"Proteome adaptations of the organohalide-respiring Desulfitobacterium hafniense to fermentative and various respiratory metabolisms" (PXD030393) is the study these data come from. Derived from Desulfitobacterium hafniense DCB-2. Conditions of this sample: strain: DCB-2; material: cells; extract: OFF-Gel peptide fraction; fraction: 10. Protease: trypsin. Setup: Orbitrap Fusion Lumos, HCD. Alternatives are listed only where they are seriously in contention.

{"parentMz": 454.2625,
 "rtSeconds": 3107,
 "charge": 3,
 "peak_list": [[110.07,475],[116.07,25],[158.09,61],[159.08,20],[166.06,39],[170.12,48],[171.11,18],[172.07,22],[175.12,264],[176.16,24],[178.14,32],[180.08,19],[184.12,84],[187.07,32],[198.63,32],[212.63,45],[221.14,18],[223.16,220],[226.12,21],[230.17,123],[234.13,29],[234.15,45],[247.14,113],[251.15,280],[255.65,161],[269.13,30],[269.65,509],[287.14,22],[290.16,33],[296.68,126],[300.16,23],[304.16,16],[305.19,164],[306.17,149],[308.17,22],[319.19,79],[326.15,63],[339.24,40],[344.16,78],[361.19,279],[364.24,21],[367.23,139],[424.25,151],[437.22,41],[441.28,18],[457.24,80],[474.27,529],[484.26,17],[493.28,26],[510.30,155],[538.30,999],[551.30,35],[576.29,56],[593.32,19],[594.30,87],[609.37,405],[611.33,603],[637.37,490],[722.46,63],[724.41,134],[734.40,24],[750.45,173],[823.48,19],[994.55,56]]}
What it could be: {"(+229.16)-HGNVIHLGER": 0.99}
Formula: C56[13C]4H98N19[15N]O16
Precursor error: +6.1 ppm
Protein match: Biotin carboxylase (Dhaf_3507, B8FQ64)
Location: 218-227
Measured neutral mass: 1359.766 Da
Annotation: imm H at 110.07, y_1-NH3+ at 158.09, internal GE-CO at 159.08, internal LG at 171.11, internal GN at 172.07, y_1+ at 175.12, b_1++ at 184.12, internal GE at 187.07, b_2++ at 212.63, internal IH-CO at 223.16, whole tag at 230.17, internal IH at 251.15, b_3++ at 269.65, y_2-NH3+ at 287.14, internal LGE at 300.16, y_2+ at 304.16, y_5++ at 306.17, internal HLG at 308.17, b_4++ at 319.19, a_1+ at 339.24, y_3-NH3+ at 344.16, y_3+ at 361.19, internal IHL at 364.24, b_1+ at 367.23, b_2+ at 424.25, internal HLGE at 437.22, y_4-NH3+ at 457.24, y_4+ at 474.27, a_3+ at 510.30, b_3+ at 538.30, y_5-H2O+ at 593.32, y_5-NH3+ at 594.30, a_4+ at 609.37, y_5+ at 611.33, b_4+ at 637.37, a_5+ at 722.46, y_6+ at 724.41, b_5+ at 750.45, y_7+ at 823.48, y_9+ at 994.55